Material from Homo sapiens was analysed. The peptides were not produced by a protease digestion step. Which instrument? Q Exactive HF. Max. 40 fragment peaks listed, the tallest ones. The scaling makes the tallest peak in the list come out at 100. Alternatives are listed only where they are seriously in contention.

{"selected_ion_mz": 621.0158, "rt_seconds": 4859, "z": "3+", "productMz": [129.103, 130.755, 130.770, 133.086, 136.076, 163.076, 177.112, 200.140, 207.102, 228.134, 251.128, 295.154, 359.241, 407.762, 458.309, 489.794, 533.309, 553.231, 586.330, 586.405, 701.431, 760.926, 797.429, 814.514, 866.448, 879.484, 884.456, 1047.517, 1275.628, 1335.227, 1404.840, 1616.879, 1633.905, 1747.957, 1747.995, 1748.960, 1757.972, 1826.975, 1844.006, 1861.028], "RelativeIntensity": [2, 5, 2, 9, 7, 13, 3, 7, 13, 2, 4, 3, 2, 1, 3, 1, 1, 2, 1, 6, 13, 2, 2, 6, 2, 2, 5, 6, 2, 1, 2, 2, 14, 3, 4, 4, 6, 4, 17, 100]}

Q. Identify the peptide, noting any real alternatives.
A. NLNDRLASYLDKVRAL (99%)

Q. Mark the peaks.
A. imm(Y) at 136.076, a2 at 200.140, b2 at 228.134, y3 at 359.241, y7^2 at 407.762, y4 at 458.309, y5 at 586.405, y6 at 701.431, b7 at 797.429, y7 at 814.514, b8-H2O at 866.448, b8 at 884.456, b9 at 1047.517, b11 at 1275.628, y12 at 1404.840, y14-NH3 at 1616.879, y14 at 1633.905, precursor at 1861.028

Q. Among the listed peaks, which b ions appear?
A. b2, b7, b8, b9 and b11.